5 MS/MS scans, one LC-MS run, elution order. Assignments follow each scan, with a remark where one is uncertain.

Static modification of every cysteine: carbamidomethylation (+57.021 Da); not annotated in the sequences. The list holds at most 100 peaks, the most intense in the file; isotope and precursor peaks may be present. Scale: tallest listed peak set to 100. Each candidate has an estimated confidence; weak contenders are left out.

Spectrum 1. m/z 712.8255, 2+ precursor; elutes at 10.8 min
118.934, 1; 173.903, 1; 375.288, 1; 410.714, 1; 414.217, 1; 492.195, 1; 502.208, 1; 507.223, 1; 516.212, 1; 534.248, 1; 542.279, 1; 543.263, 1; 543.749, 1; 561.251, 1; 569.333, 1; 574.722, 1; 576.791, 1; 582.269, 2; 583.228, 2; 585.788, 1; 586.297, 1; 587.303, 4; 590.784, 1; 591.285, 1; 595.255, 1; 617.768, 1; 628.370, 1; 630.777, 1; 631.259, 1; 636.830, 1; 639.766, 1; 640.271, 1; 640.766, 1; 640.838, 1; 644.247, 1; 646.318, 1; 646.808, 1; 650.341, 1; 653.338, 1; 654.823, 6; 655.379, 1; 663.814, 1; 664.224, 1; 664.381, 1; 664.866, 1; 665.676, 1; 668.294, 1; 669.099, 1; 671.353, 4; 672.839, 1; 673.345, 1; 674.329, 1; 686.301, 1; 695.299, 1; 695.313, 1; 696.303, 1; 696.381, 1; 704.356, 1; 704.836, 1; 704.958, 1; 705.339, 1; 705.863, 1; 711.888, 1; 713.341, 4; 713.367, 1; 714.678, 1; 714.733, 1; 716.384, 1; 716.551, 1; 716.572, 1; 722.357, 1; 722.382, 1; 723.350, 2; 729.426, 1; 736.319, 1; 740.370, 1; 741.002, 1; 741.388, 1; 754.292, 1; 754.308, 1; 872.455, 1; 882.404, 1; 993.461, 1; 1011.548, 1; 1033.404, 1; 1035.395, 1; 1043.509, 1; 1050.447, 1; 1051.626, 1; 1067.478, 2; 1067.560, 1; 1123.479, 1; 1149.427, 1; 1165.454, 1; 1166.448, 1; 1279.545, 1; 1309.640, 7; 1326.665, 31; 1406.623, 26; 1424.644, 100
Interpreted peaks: b3 = 414.22; b9-98(2+) = 534.25; b4 = 543.26; b9-17(2+) = 574.72; b9(2+) = 583.23; y5 = 587.30; b10-98(2+) = 590.78; b10-98(2+)+i = 591.29; b10-18(2+) = 630.78; b10-17(2+) = 631.26; b10(2+) = 639.77; b10(2+)+i = 640.27; b5-18 = 653.34; b5 = 671.35; b6-98 = 740.37; y6 = 754.31; y7 = 882.40; b8-17 = 1033.40; b8 = 1050.45; b9-98 = 1067.48; y9-17 = 1123.48; b9 = 1165.45; b9+i = 1166.45; y10-17 = 1279.55
Candidates, best first:
#1 QREEKS(ph)PDDLK - good, 90%
Calculated mass: 1423.6344 Da

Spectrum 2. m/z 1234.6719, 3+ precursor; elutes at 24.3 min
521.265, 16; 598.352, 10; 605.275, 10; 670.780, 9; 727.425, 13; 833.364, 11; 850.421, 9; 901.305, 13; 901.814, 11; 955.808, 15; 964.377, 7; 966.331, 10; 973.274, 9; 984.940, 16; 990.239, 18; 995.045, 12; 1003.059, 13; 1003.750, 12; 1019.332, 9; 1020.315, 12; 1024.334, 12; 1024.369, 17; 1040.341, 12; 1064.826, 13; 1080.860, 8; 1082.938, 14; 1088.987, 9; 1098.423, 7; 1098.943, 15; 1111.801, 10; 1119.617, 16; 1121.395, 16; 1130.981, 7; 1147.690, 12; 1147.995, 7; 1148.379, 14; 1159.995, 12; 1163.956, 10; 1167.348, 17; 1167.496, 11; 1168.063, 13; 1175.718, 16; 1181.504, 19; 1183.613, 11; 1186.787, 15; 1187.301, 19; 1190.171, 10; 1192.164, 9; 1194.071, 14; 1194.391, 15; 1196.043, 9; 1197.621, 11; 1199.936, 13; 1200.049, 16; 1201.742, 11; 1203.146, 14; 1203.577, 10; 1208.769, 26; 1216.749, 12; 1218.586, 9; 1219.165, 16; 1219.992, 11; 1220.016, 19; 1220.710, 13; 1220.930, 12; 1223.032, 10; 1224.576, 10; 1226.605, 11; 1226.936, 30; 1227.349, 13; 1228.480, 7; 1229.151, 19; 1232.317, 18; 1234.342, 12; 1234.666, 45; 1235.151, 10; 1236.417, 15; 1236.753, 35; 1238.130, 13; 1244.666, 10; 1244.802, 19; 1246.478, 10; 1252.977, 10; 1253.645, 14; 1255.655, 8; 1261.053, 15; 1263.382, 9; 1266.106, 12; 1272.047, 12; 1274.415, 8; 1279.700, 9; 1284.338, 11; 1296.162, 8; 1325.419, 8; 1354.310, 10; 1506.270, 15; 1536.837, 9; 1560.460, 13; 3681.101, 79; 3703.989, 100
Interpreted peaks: nothing assigned
Candidates, best first: unassigned

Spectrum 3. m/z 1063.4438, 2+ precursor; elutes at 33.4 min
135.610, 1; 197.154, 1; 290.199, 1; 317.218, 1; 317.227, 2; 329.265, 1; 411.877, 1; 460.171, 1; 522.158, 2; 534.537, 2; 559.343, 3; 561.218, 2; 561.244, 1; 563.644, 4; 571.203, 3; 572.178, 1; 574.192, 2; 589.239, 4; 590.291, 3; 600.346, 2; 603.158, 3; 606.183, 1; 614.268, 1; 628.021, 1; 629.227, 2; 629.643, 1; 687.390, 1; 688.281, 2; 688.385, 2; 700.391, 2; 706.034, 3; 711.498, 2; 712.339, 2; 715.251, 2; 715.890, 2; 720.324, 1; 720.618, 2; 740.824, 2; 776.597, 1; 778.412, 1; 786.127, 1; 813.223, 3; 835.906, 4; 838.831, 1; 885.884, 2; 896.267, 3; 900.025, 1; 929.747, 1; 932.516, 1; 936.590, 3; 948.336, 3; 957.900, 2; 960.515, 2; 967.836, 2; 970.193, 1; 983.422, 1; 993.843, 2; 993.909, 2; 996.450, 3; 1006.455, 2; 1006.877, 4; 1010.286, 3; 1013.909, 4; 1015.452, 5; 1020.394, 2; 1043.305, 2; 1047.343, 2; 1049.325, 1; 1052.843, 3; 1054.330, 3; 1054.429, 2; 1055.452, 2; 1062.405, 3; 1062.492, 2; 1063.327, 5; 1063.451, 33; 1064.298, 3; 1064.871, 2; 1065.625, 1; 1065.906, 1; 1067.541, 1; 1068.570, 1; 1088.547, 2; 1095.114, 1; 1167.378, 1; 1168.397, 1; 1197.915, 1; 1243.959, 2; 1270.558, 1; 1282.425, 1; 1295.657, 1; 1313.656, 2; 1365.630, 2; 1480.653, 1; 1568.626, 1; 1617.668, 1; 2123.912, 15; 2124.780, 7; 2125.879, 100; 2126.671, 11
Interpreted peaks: nothing assigned
Candidates, best first: unknown

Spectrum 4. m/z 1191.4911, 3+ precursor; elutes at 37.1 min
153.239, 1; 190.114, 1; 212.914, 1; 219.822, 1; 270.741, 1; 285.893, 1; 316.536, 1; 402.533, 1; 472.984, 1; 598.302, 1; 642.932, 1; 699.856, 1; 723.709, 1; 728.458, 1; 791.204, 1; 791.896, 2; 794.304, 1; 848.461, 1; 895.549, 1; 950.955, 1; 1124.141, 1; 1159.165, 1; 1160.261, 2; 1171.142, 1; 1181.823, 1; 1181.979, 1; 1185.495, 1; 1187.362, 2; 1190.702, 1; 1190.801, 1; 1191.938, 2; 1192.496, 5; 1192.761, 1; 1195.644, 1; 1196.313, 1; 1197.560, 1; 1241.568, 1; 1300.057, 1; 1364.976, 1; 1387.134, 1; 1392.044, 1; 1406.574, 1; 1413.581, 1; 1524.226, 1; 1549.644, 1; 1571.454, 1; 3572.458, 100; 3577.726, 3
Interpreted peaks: nothing assigned
Candidates, best first: none found

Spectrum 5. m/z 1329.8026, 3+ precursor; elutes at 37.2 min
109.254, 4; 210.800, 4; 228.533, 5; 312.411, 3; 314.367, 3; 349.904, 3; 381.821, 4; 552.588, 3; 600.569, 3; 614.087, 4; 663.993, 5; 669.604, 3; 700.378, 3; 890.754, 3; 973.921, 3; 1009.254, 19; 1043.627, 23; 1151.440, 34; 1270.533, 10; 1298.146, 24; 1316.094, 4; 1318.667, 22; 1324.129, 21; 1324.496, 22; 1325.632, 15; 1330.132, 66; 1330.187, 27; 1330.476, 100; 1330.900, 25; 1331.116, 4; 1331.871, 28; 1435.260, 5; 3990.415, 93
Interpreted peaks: nothing assigned
Candidates, best first: unassigned

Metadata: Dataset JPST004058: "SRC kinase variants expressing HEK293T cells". Biological source: Homo sapiens. Lysate digested with EasyPep Mini kit; phosphopeptides enriched with High-Select TiO2 kit; LC-MS/MS. Sample conditions: strain: HEK293T; material: cell lysate; extract: TiO2 phosphopeptide enrichment; genotype: GFP only (control). The proteins underwent trypsin digestion.